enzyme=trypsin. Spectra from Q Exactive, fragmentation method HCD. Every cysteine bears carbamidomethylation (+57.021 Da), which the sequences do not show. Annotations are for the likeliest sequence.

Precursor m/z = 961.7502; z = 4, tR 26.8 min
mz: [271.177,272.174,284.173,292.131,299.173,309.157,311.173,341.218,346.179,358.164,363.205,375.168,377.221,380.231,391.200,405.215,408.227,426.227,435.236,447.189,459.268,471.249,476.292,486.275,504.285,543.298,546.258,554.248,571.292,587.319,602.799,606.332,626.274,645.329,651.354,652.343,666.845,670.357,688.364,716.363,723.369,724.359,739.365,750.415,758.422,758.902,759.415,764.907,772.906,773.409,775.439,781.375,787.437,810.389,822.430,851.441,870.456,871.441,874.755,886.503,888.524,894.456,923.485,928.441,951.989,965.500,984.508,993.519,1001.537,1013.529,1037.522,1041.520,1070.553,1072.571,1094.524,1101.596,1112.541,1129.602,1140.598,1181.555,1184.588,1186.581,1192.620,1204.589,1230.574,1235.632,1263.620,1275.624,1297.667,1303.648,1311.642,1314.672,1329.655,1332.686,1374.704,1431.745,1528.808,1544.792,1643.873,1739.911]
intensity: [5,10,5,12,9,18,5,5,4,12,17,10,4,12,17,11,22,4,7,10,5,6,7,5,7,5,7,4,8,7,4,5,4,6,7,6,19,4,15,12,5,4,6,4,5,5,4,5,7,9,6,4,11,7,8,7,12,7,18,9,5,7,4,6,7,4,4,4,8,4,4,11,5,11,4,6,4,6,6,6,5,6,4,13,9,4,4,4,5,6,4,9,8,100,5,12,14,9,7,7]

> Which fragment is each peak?
284.17: y2 +HK
486.28: y4 +TT
587.32: y5 +T
688.36: y6 +T
787.44: y7 +V
886.50: y8 +V
1001.54: y9 +D
1072.57: y10 +A
1235.63: y11 +Y
1332.69: y12 +P
666.85: y12^2
1431.75: y13 +V
1528.81: y14 +P
764.91: y14^2
1739.91: y16 +PN
870.46: y16^2
951.99: y17^2 +Y
391.20: b4
504.29: b5 +L
651.35: b6 +F
750.42: b7 +V
1204.59: b11
602.80: b11^2
1303.65: b12 +V
1374.70: b13 +A
716.36: b14^2 +G
1544.79: b15 +L
772.91: b15^2
1643.87: b16 +V
822.43: b16^2
670.36: y6-H2O
435.24: y8-NH3^2
984.51: y9-NH3
1314.67: y12-H2O
1186.58: b11-H2O
363.21: a4
476.29: a5
292.13: internal GAY
299.17: internal VAAG
309.16: internal PNP
311.17: internal NPV
341.22: internal VAGL
375.17: internal YPN
405.22: internal GAYL
408.23: internal PNPV
447.19: internal PYAD
546.26: internal PYADV
645.33: internal PYADVV
773.41: b15^2 iso1

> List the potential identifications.
VGAYLFVDMAHVAGLVAAGVYPNPVPYADVVTTTTHK (0.99)

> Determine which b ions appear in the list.
b4, b5, b6, b7, b11, b12, b13, b14, b15 and b16.

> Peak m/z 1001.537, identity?
The peak at m/z 1001.537 comes from y9, that is, the last 9 residues (DVVTTTTHK), charge 1+.

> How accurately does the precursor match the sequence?
By calculation the m/z is 961.7499, which means an error of +0.3 ppm.